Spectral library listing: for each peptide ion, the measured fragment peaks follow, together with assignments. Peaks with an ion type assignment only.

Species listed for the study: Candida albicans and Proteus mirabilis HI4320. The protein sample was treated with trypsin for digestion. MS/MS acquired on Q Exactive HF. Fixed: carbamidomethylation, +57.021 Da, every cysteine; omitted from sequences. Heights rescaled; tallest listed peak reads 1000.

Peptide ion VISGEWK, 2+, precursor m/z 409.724
129.102;279 <y1-H2O>
130.087;247 <y1-NH3>
145.061;127 <SG internal>
147.113;320 <y1>
159.092;1000 <immonium W>
185.165;861 <a2>
201.124;87 <IS internal>
213.160;95 <b2>
274.103;270 <SGE internal>
315.180;71 <y2-H2O>
316.167;119 <y2-NH3>
333.192;590 <y2>
444.227;83 <y3-H2O>
460.183;74 <SGEW internal>
519.259;69 <y4>
606.288;464 <y5>
719.371;79 <y6>
P(correct): 0.99

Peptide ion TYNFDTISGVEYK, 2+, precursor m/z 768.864
120.081;173 <immonium F>
129.102;129 <y1-H2O>
130.086;70 <y1-NH3>
136.076;340 <immonium Y>
147.113;123 <y1>
229.118;39 <VE internal>
234.123;139 <NF-CO internal>
237.123;1000 <a2>
244.129;45 <SGV internal>
262.118;88 <NF internal>
265.118;218 <b2>
278.113;68 <YN internal>
310.176;194 <y2>
373.172;90 <SGVE internal>
379.162;58 <b3>
421.208;152 <y3-H2O>
439.219;87 <y3>
478.192;46 <NFDT internal>
595.308;103 <y5>
682.341;215 <y6>
795.425;63 <y7>
896.475;93 <y8>
1011.497;85 <y9>
1272.614;40 <y11>
P(correct): 0.99

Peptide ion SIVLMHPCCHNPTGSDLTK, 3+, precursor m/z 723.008
129.102;162 <y1-H2O>
130.086;146 <y1-NH3>
147.113;179 <y1>
173.128;1000 <a2>
185.165;142 <IV-CO internal>
201.123;678 <b2>
213.159;139 <IV internal>
230.150;53 <y2-H2O>
235.120;82 <HP internal>
241.112;53 <MH-CO internal>
248.161;183 <y2>
258.091;51 <PC internal>
269.106;123 <MH internal>
300.192;396 <b3>
361.243;96 <y3>
382.192;99 <LMH internal>
413.277;121 <b4>
418.123;65 <PCC internal>
458.189;141 <PTGSD internal>
481.258;59 <VLMH internal>
555.179;48 <HPCC internal>
620.324;92 <y6>
669.223;196 <PCCHN internal>
721.368;66 <y7>
800.411;45 <y8-H2O>
818.425;310 <y8>
932.467;56 <y9>
1486.630;45 <y13>
1487.644;46 <y13 M+1>
P(correct): 0.99